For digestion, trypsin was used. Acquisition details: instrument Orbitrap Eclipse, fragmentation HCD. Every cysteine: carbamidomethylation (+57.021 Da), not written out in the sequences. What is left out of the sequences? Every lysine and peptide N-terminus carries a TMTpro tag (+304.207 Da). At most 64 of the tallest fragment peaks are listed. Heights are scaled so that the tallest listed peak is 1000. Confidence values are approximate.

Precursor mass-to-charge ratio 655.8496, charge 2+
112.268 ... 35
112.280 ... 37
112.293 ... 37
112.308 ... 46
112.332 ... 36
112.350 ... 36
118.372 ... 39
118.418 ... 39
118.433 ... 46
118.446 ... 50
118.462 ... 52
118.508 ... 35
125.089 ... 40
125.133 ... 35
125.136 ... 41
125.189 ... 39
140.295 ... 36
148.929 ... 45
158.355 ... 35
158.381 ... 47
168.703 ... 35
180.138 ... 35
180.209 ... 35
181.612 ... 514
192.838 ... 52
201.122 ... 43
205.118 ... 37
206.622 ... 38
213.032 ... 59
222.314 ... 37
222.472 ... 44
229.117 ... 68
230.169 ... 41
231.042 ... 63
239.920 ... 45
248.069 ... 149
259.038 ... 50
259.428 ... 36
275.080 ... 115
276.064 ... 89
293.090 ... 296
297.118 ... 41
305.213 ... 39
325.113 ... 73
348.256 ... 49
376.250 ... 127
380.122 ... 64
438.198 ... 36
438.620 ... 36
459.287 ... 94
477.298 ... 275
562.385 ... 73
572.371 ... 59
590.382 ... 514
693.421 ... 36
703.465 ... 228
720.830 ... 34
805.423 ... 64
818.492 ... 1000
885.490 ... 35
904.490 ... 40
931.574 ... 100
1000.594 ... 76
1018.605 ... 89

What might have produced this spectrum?
* ATILDLSCN	99%

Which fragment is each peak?
818.492 -> b5+, 590.382 -> b3+, 293.090 -> y2+, 477.298 -> b2+, 703.465 -> b4+, 248.069 -> int(SC), 376.250 -> b1+, 275.080 -> y2-H2O+, 931.574 -> b6+, 459.287 -> b2-H2O+, 1018.605 -> b7+, 276.064 -> y2-NH3+, 1000.594 -> b7-H2O+, 562.385 -> a3+, 229.117 -> int(LD), 380.122 -> y3+, 572.371 -> b3-H2O+, 348.256 -> a1+, 201.122 -> int(LS), 305.213 -> tag ion

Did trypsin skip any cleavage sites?
None were missed.

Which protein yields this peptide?
Leucine-rich repeat-containing protein 59 (LRRC59, Q96AG4), residues 41 to 49.

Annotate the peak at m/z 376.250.
m/z 376.250 is assigned as b1+, that is, the first residue (A), charge 1+.

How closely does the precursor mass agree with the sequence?
Calculation gives m/z 655.8509, hence an error of -2.0 ppm.